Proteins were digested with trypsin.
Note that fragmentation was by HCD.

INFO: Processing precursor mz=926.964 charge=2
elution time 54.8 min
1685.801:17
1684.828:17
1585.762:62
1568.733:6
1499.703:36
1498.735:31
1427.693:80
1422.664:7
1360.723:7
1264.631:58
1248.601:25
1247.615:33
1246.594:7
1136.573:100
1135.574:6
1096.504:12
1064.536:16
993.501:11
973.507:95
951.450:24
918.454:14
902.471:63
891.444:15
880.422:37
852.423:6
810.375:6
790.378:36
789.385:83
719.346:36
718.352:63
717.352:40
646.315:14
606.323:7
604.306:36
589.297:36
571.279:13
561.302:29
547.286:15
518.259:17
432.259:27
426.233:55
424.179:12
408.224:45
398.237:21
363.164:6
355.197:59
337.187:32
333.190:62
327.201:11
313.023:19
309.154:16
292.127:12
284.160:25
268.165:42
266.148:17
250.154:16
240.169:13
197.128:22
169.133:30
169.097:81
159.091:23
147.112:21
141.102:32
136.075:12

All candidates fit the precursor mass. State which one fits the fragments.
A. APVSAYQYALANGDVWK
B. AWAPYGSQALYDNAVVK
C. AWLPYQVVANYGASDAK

(A)

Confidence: confident, 99%
Peak annotations: 147.112 -> y1 +K | 333.190 -> y2 +W | 432.259 -> y3 +V | 547.286 -> y4 +D | 604.306 -> y5 +G | 718.352 -> y6 +N | 789.385 -> y7 +A | 902.471 -> y8 +L | 973.507 -> y9 +A | 1136.573 -> y10 +Y | 1264.631 -> y11 +Q | 1427.693 -> y12 +Y | 1498.735 -> y13 +A | 1585.762 -> y14 +S | 1684.828 -> y15 +V | 891.444 -> y16^2 +P | 169.097 -> b2 +AP | 268.165 -> b3 +V | 355.197 -> b4 +S | 426.233 -> b5 +A | 589.297 -> b6 +Y | 717.352 -> b7 +Q | 880.422 -> b8 +Y | 951.450 -> b9 +A | 1064.536 -> b10 +L | 1135.574 -> b11 +A | 1568.733 -> y14-NH3 | 250.154 -> b3-H2O | 337.187 -> b4-H2O | 408.224 -> b5-H2O | 141.102 -> a2 | 240.169 -> a3 | 327.201 -> a4 | 398.237 -> a5 | 561.302 -> a6 | 852.423 -> a8 | 918.454 -> precursor-NH3^2 | 169.133 -> int. PV-CO | 197.128 -> int. PV | 266.148 -> int. PVS-H2O | 284.160 -> int. PVS | 292.127 -> int. YQ | 363.164 -> int. AYQ | 518.259 -> int. PVSAY | 646.315 -> int. PVSAYQ | 136.075 -> immonium Y | 159.091 -> immonium W